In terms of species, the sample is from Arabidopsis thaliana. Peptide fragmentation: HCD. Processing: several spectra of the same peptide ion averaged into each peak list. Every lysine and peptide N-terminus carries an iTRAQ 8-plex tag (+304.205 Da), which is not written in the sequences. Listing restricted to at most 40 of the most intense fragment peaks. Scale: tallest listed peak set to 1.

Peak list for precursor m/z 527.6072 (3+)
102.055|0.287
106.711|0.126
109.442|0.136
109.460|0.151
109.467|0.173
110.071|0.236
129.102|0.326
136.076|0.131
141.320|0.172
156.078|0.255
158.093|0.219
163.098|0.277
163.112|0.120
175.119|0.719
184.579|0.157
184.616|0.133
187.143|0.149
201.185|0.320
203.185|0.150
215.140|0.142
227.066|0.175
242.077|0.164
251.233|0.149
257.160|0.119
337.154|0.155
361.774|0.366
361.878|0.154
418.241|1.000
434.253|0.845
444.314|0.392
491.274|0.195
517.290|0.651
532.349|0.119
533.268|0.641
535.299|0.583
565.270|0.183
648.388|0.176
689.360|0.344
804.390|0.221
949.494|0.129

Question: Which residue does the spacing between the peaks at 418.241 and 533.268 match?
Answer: The interval measures 115.027 and matches aspartate (D), residue mass 115.027.

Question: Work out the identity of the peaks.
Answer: 175.119 y1+ +R | 418.241 y4+ +SGV | 533.268 y5+ +D | 689.360 y7+ +GV | 804.390 y8+ +D | 434.253 b1+ +E | 535.299 b2+ +T | 648.388 b3+ +L | 949.494 b6+ +EDG | 158.093 y1-NH3+ | 257.160 y2-NH3+ | 565.270 y11-H2O++ | 517.290 b2-H2O+ | 187.143 internal TL-CO | 215.140 internal TL | 102.055 imm. E

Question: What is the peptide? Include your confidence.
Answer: ETLEDGVDSGVR
Confidence: 0.99
Runners-up: none close

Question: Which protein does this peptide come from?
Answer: Glutamyl-tRNA(Gln) amidotransferase subunit A, chloroplastic/mitochondrial (GATA, Q9LI77), residues 310 to 321.